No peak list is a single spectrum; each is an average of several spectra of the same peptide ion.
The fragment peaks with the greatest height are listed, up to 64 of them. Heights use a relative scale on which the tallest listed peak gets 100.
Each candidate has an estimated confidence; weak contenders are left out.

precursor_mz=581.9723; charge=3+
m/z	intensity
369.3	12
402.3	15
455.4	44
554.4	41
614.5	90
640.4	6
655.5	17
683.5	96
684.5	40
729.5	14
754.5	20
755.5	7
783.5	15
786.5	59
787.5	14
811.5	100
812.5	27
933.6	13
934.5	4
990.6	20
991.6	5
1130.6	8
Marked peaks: b8 = 811.5, b6 = 683.5, y6 = 614.5, y8 = 786.5, b4 = 455.4, b5 = 554.4, b6 iso1 = 684.5, b8 iso1 = 812.5, y10 = 990.6, b7 = 754.5, a6 = 655.5, y4 = 402.3, a8 = 783.5, y7 = 729.5, y8 iso1 = 787.5, y9 = 933.6, b11 = 1130.6, b7 iso1 = 755.5, y10 iso1 = 991.6, y9 iso1 = 934.5
Top hit: RLNAVEAGFGDPDAIAK (near certain, 99%)
Modified residues: none
Elemental formula: C76H122N22O25

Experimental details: The sample is from Zea mays. The technique used to fragment the peptides was HCD. Fragment m/z values are accurate only to about 0.5.